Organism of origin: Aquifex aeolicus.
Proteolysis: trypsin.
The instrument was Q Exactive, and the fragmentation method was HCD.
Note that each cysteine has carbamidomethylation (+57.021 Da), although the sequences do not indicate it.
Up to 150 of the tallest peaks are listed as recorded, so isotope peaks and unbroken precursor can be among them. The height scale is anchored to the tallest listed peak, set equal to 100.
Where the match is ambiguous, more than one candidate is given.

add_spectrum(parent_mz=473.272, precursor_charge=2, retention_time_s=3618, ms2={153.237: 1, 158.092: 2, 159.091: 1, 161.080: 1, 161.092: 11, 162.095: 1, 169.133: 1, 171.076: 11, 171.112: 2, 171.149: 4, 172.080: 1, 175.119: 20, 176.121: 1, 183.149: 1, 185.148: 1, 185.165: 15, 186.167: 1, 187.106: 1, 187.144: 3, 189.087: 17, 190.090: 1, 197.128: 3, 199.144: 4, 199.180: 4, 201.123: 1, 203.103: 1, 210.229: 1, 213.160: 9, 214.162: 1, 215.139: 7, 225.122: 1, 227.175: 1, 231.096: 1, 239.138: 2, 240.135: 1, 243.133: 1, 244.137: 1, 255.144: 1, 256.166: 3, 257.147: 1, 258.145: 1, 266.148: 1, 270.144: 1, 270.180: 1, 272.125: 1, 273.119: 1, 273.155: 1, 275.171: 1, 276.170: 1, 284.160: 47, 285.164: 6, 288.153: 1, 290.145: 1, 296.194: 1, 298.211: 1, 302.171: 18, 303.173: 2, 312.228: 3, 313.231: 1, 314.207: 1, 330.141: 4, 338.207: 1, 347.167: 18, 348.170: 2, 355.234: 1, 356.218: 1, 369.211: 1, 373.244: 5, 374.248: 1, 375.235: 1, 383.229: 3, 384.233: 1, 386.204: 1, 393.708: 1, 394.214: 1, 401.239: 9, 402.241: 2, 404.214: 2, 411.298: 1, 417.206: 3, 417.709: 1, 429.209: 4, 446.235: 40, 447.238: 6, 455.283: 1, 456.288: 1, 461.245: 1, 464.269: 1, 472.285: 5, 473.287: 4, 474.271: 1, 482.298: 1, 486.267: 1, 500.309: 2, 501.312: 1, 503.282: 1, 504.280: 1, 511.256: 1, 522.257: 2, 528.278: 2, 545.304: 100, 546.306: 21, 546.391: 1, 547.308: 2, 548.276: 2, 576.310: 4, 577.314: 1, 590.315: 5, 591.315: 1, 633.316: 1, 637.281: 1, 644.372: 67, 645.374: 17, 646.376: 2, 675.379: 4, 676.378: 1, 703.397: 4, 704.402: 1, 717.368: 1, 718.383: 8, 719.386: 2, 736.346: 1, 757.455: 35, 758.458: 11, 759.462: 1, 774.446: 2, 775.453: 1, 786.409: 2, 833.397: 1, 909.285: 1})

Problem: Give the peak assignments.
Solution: y1+ = 175.119, y2+ = 290.145, y3+ = 347.167, y4+ = 446.235, y5+ = 545.304, y5++ = 273.155, y6+ = 644.372, y7+ = 757.455, b2+ = 189.087, b3+ = 302.171, b4+ = 401.239, b5+ = 500.309, y1-NH3+ = 158.092, y2-NH3+ = 273.119, y3-NH3+ = 330.141, y4-NH3+ = 429.209, y5-NH3+ = 528.278, b2-H2O+ = 171.076, b3-H2O+ = 284.160, b4-H2O+ = 383.229, b5-H2O+ = 482.298, a2+ = 161.092, a4+ = 373.244, p-H2O++ = 464.269, int. VV-CO = 171.149, int. LV-CO = 185.165, int. TL-CO = 187.144, int. TL-H2O = 197.128, int. VV = 199.144, int. LV = 213.160, int. TL = 215.139, int. VVG = 256.166, int. VGD = 272.125, int. TLV-H2O = 296.194, int. VVV = 298.211, int. LVV = 312.228, int. TLV = 314.207, int. VVVG = 355.234, int. LVVV = 411.298, a2+ isotope = 162.095, b2-H2O+ isotope = 172.080, y1+ isotope = 176.121, int. LV-CO isotope = 186.167, b2+ isotope = 190.090, int. LV isotope = 214.162, b3-H2O+ isotope = 285.164, b3+ isotope = 303.173, int. LVV isotope = 313.231, y3+ isotope = 348.170, a4+ isotope = 374.248, b4-H2O+ isotope = 384.233, b4+ isotope = 402.241, y4+ isotope = 447.238, b5+ isotope = 501.312, y5+ isotope = 546.306, y5+ 2nd isotope = 547.308, y6+ isotope = 645.374, y6+ 2nd isotope = 646.376, y7+ isotope = 758.458, y7+ 2nd isotope = 759.462

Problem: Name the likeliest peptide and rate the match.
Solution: STLVVVGDR (high)

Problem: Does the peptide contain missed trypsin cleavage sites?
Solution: There are none.